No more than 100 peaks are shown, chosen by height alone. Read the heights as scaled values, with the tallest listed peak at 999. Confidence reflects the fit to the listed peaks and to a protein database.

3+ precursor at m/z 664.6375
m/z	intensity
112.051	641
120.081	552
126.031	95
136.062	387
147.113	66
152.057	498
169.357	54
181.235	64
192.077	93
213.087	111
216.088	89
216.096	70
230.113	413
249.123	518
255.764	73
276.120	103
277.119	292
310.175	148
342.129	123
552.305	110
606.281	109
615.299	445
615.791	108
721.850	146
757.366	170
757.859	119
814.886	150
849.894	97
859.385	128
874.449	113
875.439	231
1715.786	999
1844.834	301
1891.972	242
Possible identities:
1) FESDASNNNEGFKIEYK	99%
Mods: none; Precursor mass error: -0.1 ppm; Explained intensity: 45%; Precursor neutral mass: 1990.891 Da; Stretches of unproven order: S6-K13, I14-E15
Peak labels:
  147.11 y1 +K
  310.18 y2 +Y
  552.31 y4 +IE
  721.85 y12 2+
  757.37 y13 2+ +A
  814.89 y14 2+ +D
  1715.79 y15 +S
  1844.83 y16 +E
  277.12 b2 +FE
  849.89 y15-NH3 2+
  249.12 a2
  120.08 Imm-F

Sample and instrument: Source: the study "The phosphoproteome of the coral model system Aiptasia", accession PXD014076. Source species: Exaiptasia diaphana. Sample details: material: whole anemones; extract: TiO2 phosphopeptide enrichment after high pH fractionation. Proteins were digested with trypsin. The peak lists were processed by MaxQuant, which moves fragments of known charge to their 1+ m/z.